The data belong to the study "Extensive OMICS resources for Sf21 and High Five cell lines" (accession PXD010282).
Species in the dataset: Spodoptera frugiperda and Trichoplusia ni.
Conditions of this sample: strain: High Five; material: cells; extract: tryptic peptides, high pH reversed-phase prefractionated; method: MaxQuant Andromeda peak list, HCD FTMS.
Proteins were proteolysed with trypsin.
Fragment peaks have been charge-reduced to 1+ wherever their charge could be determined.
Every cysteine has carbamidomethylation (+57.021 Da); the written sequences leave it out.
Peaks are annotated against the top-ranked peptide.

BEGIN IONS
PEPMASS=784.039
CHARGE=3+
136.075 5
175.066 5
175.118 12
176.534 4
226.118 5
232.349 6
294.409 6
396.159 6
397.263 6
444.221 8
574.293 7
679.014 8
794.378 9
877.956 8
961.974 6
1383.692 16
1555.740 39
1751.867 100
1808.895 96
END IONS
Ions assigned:
m/z 175.118: y1
m/z 444.221: y4
m/z 1383.692: y13
m/z 1555.740: y15
m/z 1751.867: y17
m/z 1808.895: y18
m/z 226.118: int PQ
Likeliest peptide: GDSGPQGPVGDEGLQGIRGEPGDR 90%
PTMs: none; Monoisotopic mass: 2349.0945 Da; Share of listed intensity explained: 79%; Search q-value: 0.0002; Protein match: Collagen alpha-1(IV) chain (LOC113501211, A0A7E5WD26); Residues: 192-215; Taxon: Trichoplusia ni; Measured neutral mass: 2349.095 Da